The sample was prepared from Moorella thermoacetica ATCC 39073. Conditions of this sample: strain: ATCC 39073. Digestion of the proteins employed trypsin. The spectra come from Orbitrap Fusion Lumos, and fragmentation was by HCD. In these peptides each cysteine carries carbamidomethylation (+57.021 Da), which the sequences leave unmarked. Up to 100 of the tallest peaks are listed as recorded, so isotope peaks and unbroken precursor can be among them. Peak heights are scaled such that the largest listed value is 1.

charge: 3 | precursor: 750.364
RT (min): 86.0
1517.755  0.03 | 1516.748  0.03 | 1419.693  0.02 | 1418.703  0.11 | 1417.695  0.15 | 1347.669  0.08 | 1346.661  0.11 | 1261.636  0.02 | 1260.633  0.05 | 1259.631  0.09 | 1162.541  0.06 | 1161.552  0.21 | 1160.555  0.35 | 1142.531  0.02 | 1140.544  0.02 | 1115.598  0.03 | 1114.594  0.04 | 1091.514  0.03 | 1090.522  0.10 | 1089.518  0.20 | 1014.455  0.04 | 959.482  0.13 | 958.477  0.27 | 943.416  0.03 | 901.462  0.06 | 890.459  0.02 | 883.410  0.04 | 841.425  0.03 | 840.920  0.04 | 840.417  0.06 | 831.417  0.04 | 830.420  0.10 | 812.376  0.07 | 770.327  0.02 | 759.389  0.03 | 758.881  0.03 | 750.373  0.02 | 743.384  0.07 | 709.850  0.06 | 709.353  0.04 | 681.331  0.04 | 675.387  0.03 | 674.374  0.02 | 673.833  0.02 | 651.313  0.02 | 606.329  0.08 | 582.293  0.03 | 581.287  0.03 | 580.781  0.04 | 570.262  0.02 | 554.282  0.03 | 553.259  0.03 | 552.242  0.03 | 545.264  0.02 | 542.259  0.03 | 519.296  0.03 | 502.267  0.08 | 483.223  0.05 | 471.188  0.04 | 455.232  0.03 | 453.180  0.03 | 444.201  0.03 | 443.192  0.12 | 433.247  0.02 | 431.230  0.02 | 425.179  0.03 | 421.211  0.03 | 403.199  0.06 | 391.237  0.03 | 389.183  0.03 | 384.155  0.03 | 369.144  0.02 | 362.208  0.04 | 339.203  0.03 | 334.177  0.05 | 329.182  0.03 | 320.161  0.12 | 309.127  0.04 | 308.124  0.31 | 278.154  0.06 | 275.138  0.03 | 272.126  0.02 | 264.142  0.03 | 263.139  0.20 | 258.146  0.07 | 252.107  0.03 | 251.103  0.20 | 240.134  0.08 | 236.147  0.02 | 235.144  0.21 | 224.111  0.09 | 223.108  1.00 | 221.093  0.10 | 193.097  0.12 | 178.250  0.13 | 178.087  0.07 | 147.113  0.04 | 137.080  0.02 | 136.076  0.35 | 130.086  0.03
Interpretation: SYGYVYVASVAMGASHSQLMK
Probability correct: 99%
Other contenders: none
Formula: C100H153N25O30S2 | Share of listed intensity explained: 85% | Protein's organism: Moorella thermoacetica | Measured neutral mass: 2248.070 Da | Cleavage: one end was not made by the enzyme | Order not shown by the fragments: S1-Y2
Marked peaks: 130.09 = y1-NH3, 136.08 = immonium Y, 137.08 = immonium Y iso1, 147.11 = y1, 193.10 = internal-YG-CO, 221.09 = internal-YG, 223.11 = a2, 224.11 = a2 iso1, 235.14 = internal-YV-CO, 236.15 = internal-YV-CO iso1, 240.13 = internal-VAS-H2O, 251.10 = b2, 252.11 = b2 iso1, 258.15 = internal-VAS, 263.14 = internal-YV, 264.14 = internal-YV iso1, 278.15 = y2, 308.12 = b3, 309.13 = b3 iso1, 320.16 = internal-GYV, 329.18 = internal-SQL, 334.18 = internal-YVA, 362.21 = internal-VYV, 384.16 = internal-YGY, 389.18 = internal-SVAM, 391.24 = y3, 421.21 = internal-YVAS, 433.25 = internal-VYVA, 443.19 = a4, 453.18 = b4-H2O, 471.19 = b4, 483.22 = internal-YGYV, 502.27 = y4-NH3, 519.30 = y4, 542.26 = a5, 545.26 = y10^2+, 552.24 = b5-H2O, 570.26 = b5, 580.78 = y11^2+, 581.29 = y11^2+ iso1, 606.33 = y5, 673.83 = y13^2+, 709.35 = y14^2+, 709.85 = y14^2+ iso1, 743.38 = y6, 758.88 = y15^2+, 759.39 = y15^2+ iso1, 830.42 = y7, 831.42 = y7 iso1, 840.42 = y16^2+, 840.92 = y16^2+ iso1, 841.43 = y16^2+ iso2, 901.46 = y8, 958.48 = y9, 959.48 = y9 iso1, 1089.52 = b10, 1090.52 = b10 iso1, 1160.56 = b11, 1161.55 = b11 iso1, 1259.63 = y12, 1260.63 = y12 iso1, 1261.64 = y12 iso2, 1346.66 = y13, 1347.67 = y13 iso1, 1417.70 = y14, 1418.70 = y14 iso1, 1516.75 = y15, 1517.76 = y15 iso1